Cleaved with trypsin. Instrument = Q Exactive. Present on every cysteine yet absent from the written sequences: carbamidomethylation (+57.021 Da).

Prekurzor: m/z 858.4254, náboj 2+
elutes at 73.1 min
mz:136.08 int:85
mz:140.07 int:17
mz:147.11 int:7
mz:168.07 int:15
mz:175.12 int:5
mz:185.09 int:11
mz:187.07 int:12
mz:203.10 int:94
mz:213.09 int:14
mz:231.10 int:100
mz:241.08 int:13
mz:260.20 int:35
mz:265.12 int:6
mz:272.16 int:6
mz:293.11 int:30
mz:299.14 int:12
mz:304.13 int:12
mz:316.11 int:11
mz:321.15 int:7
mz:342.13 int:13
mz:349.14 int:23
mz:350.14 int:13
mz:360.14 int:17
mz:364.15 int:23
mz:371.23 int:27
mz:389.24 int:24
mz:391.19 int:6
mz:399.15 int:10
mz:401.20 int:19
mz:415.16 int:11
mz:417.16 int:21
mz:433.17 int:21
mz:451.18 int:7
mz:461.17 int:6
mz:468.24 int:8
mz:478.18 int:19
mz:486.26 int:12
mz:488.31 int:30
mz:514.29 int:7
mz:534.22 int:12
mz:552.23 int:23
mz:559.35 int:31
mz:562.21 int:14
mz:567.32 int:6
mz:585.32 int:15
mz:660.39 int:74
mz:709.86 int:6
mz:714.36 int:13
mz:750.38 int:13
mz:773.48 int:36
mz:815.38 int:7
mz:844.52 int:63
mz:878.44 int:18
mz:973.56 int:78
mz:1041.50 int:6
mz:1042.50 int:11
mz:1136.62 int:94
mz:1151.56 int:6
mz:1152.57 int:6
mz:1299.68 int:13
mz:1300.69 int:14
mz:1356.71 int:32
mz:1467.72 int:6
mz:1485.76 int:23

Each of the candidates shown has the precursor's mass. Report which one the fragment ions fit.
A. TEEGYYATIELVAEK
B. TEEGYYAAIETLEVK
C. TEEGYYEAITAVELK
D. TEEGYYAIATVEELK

Final answer: C, TEEGYYEAITAVELK.

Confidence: 99%
Fragment matches: b2 (231.10), a2 (203.10), y10 (1136.62), imm. Y (136.08), y9 (973.56), y6 (660.39), y8 (844.52), y7 (773.48), y2 (260.20), y12 (1356.71), y5 (559.35), YE internal (293.11), y4 (488.31), y3-H2O (371.23), y3 (389.24), YEA internal (364.15), y13 (1485.76), b4 (417.16), TAVE internal (401.20), b3 (360.14), y11 13C (1300.69), b2-H2O (213.09), b5-H2O (562.21), b3-H2O (342.13), y11 (1299.68), EGY internal (350.14), EG internal (187.07), EEG internal (316.11), b4-H2O (399.15), y1 (147.11), TAV internal (272.16), YE-CO internal (265.12)